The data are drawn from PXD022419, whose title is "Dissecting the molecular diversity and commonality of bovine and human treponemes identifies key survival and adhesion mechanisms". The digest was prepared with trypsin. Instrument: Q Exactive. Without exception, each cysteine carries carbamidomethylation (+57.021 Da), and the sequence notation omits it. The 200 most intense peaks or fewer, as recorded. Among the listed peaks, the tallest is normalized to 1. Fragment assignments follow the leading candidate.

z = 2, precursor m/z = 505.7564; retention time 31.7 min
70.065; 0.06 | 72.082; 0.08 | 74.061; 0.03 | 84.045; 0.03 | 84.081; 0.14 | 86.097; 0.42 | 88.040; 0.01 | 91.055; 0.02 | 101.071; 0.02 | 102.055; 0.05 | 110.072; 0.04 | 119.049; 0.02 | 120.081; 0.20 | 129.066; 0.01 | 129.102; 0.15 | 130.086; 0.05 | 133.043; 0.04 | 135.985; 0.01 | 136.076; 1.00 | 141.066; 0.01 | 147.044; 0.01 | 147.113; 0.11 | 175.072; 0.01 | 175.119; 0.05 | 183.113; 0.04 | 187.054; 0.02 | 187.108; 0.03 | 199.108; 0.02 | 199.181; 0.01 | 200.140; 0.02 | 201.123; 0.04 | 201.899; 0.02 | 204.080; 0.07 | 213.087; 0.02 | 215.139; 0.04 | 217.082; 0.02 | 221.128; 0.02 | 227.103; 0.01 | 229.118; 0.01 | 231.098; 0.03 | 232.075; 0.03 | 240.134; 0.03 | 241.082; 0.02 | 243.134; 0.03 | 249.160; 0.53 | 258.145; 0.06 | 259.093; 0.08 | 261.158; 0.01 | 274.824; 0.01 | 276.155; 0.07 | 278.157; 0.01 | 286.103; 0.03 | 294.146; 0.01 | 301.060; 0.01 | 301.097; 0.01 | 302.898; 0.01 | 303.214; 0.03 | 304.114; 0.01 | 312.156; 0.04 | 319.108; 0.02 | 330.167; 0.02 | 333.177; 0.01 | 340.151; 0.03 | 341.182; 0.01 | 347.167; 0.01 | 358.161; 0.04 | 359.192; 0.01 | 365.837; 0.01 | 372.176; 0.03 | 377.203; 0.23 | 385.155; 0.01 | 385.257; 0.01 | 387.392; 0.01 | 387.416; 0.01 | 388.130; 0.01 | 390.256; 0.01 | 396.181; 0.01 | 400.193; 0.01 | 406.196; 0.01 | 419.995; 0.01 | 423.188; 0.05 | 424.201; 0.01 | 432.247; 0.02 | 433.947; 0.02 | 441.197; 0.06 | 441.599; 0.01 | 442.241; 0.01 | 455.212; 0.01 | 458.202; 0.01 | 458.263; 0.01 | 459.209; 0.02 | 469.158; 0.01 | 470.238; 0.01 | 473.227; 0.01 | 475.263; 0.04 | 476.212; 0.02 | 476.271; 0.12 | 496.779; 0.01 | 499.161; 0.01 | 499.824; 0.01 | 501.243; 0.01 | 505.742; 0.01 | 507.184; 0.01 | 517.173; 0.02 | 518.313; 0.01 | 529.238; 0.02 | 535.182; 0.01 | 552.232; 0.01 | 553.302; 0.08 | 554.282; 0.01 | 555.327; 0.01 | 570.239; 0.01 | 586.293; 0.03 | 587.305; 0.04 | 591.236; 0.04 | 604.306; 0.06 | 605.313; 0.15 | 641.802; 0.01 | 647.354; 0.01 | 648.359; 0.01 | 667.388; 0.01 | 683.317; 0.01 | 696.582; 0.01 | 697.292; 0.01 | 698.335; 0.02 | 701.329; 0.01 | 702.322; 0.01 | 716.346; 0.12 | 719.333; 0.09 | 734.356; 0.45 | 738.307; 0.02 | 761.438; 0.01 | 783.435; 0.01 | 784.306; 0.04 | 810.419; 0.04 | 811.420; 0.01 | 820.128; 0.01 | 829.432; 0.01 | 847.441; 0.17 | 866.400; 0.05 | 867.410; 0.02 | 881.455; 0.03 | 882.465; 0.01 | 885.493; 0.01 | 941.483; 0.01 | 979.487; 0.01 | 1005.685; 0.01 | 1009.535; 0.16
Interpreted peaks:
147.113  y1 +K
276.155  y2 +E
377.203  y3 +T
476.271  y4 +V
605.313  y5 +E
734.356  y6 +E
847.441  y7 +L
406.196  b3 +YLE
129.102  y1-H2O
130.086  y1-NH3
258.145  y2-H2O
359.192  y3-H2O
458.263  y4-H2O
587.305  y5-H2O
716.346  y6-H2O
829.432  y7-H2O
249.160  a2
183.113  internal-VT-H2O
201.123  internal-VT
213.087  internal-TE-H2O
215.139  internal-LE-CO
229.118  internal-EV
231.098  internal-TE
241.082  internal-EE-H2O
243.134  internal-LE
259.093  internal-EE
312.156  internal-EVT-H2O
330.167  internal-EVT
340.151  internal-EEV-H2O
358.161  internal-EEV
372.176  internal-LEE
459.209  internal-EEVT
72.082  V immonium
74.061  T immonium
84.045  E-H2O immonium
84.081  K-NH3 immonium
86.097  L/I immonium
102.055  E immonium
136.076  Y immonium
Proposed sequence: YLEEVTEK
Confidence: 99%
Error: +1.4 ppm | Share of listed intensity explained: 67% | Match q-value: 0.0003 | From protein: Cytidylate kinase (rpsA, A0A0B7GP67) | Order not fixed by the main ion series: none